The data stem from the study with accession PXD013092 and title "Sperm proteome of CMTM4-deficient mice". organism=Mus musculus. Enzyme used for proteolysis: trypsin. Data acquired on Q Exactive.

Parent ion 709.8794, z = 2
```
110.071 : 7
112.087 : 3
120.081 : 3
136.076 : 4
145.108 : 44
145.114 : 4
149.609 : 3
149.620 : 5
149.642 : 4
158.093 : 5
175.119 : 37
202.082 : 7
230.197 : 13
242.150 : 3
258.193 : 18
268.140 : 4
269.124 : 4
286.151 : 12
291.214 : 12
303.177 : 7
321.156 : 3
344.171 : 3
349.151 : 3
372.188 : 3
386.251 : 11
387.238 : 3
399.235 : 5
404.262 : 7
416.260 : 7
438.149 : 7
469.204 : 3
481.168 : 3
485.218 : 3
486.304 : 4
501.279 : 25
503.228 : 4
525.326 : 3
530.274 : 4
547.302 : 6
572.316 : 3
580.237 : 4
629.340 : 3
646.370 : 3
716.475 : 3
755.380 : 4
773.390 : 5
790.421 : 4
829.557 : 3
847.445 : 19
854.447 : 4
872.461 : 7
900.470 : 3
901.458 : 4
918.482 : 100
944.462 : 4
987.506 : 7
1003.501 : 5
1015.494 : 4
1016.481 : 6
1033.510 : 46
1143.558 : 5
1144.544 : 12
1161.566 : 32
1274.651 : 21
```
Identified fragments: y(9) = 918.482; y(10) = 1033.510; tag ion = 145.108; y(1) = 175.119; y(11) = 1161.566; b(3) = 501.279; y(8) = 847.445; b(1) = 258.193; a(1) = 230.197; y(11)-NH3 = 1144.544; y(2)-NH3 = 286.151; b(2) = 386.251; int. GGS = 202.082; b(8) = 872.461; y(3) = 416.260; y(2) = 303.177; y(10)-NH3 = 1016.481; y(4) = 547.302; y(1)-NH3 = 158.093; b(7) = 773.390; y(11)-H2O = 1143.558; b(9) = 1003.501; y(3)-NH3 = 399.235; b(7)-H2O = 755.380; y(7) = 790.421; y(9)-NH3 = 901.458; y(4)-NH3 = 530.274; b(8)-H2O = 854.447; y(10)-H2O = 1015.494; y(5) = 646.370; b(4) = 572.316; int. IQ = 242.150; b(5) = 629.340; y(9)-H2O = 900.470; imm R-NH3 = 112.087
Best hit: [+144.1021]-IQN[+0.9840]AGGSVMIQR
Assignment confidence: 99%
Modified residues: an iTRAQ 4-plex tag on the N-terminus and deamidation on N3
Elemental formula: C56[13C]3H103N18[15N]O19S
Mass error: -1.9 ppm
Backbone bonds with an ion: 10 of 11
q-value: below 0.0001
Measured neutral mass: 1417.744 Da